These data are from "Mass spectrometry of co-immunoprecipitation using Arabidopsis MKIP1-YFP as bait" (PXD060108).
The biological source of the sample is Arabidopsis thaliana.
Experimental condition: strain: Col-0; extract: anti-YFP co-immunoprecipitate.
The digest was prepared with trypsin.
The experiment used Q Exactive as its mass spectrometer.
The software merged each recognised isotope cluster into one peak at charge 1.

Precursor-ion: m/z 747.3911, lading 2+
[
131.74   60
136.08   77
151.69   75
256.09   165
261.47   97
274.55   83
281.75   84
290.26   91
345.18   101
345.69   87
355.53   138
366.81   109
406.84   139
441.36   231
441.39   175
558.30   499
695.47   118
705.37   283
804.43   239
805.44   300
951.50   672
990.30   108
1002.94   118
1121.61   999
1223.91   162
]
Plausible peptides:
1. DSAVGLFVFPAQSR, probability 90%
Mass error: +0.1 ppm
Explained intensity: 55%
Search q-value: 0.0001
Neutral mass: 1492.768 Da
Peaks accounted for: 256.09 b3-H2O | 558.30 y5 | 705.37 y6 | 804.43 y7 | 951.50 y8 | 1121.61 y10